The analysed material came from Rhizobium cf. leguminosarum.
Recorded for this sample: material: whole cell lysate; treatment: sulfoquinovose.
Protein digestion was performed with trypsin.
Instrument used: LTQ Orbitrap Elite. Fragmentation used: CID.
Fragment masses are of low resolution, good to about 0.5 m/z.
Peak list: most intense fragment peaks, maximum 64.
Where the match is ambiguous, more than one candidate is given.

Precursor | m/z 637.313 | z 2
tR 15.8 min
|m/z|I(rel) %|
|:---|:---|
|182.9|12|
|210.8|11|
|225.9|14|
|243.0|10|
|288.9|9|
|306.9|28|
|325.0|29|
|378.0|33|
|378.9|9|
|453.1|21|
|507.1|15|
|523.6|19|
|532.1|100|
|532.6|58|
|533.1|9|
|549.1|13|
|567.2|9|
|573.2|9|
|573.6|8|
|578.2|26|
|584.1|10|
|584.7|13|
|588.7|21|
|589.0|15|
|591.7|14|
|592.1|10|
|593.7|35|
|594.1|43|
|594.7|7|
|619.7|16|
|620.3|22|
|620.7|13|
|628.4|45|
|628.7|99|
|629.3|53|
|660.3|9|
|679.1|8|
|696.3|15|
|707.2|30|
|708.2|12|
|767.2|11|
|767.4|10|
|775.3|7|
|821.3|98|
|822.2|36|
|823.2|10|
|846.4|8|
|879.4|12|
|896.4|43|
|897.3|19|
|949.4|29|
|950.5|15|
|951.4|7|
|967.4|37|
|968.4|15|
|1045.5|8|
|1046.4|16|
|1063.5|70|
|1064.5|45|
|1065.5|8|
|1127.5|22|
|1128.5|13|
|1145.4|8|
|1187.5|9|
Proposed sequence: PINKNEAEAC(cam)K [firm]
Intensity explained: 67%; Backbone bonds with an ion: 10 of 10; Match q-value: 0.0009; Residues the ladder does not order: none
Interpreted peaks: y2 306.9, b3 325.0, y3 378.0, y3 13C 378.9, b4 453.1, y4 507.1, y9 2+ 532.1, b5 567.2, y5 578.2, y10 2+ 588.7, parent-H2O 2+ 628.7, parent-NH3 2+ 629.3, b6-NH3 679.1, b6 696.3, y6 707.2, y6 13C 708.2, b7 767.2, y7 821.3, y7 13C 822.2, b8-NH3 879.4, b8 896.4, b8 13C 897.3, y8 949.4, y8 13C 950.5, b9 967.4, b9 13C 968.4, y9-H2O 1045.5, y9-NH3 1046.4, y9 1063.5, y9 13C 1064.5, b10 1127.5, b10 13C 1128.5